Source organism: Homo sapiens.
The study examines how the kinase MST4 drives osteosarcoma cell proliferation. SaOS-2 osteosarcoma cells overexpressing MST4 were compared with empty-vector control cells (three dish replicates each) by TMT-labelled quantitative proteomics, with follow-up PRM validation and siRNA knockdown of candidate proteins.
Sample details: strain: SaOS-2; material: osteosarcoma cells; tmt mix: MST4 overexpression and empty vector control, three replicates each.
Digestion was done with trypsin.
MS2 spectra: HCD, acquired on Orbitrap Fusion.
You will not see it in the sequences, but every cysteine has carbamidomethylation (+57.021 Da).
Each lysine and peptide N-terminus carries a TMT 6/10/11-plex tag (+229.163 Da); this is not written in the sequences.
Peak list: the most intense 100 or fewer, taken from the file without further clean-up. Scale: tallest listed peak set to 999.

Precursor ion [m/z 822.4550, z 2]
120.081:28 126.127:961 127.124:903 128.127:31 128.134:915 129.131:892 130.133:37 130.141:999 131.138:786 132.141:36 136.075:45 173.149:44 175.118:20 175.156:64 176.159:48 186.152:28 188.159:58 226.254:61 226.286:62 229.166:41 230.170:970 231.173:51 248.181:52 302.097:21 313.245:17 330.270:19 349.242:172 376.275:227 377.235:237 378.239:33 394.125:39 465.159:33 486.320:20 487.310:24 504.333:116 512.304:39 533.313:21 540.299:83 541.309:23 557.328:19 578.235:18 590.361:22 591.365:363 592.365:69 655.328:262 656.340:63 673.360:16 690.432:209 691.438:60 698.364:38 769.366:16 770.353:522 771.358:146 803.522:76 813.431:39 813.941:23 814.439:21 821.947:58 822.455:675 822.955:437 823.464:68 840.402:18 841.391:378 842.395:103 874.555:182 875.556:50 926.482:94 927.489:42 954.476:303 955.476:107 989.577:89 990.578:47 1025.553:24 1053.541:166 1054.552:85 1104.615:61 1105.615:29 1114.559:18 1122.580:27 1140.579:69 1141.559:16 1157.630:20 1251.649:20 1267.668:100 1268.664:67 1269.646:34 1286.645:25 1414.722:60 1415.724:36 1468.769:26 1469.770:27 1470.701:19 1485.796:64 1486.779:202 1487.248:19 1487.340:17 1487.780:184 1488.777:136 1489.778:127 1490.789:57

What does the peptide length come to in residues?
Peptide length = 10 residues.

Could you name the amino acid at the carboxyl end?
K, lysine.

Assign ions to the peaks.
reporter = 130.141 | intact tag = 230.170 | reporter = 126.127 | reporter = 128.134 | reporter = 127.124 | reporter = 129.131 | reporter = 131.138 | prec++ = 822.455 | b4+ = 770.353 | prec++ isotope = 822.955 | b5+ = 841.391 | y3+ = 591.365 | b6+ = 954.476 | b3+ = 655.328 | b1+ = 377.235 | y1+ = 376.275 | y4+ = 690.432 | y6+ = 874.555 | a1+ = 349.242 | b7+ = 1053.541 | b4+ isotope = 771.358 | y2+ = 504.333 | b6+ isotope = 955.476 | b5+ isotope = 842.395 | y9+ = 1267.668 | a6+ = 926.482 | y7+ = 989.577 | b7+ isotope = 1054.552 | b2+ = 540.299 | y5+ = 803.522 | y3+ isotope = 592.365 | b8+ = 1140.579 | prec++ 2nd isotope = 823.464 | y9+ isotope = 1268.664 | y8+ = 1104.615 | y4+ isotope = 691.438 | intact tag isotope = 231.173 | y6+ isotope = 875.556 | y7+ isotope = 990.578 | imm. Y = 136.075 | a6+ isotope = 927.489 | internal-YDD = 394.125 | a2+ = 512.304 | reporter = 130.133 | reporter isotope = 132.141 | internal-YDDA = 465.159 | b1+ isotope = 378.239 | reporter = 128.127 | y8+ isotope = 1105.615 | imm. F = 120.081 | y2-NH3+ = 487.310 | a7+ = 1025.553 | internal-DDA = 302.097 | y2-H2O+ = 486.320

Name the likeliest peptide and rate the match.
  FYDDAIVSQK (0.99)

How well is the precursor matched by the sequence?
The deviation from the calculated m/z of 822.4559 is -1.1 ppm.

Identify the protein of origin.
U5 small nuclear ribonucleoprotein 200 kDa helicase (SNRNP200, O75643), residues 275 to 284.

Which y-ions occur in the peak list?
y1, y2, y3, y4, y5, y6, y7, y8 and y9.

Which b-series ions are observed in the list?
b1, b2, b3, b4, b5, b6, b7 and b8.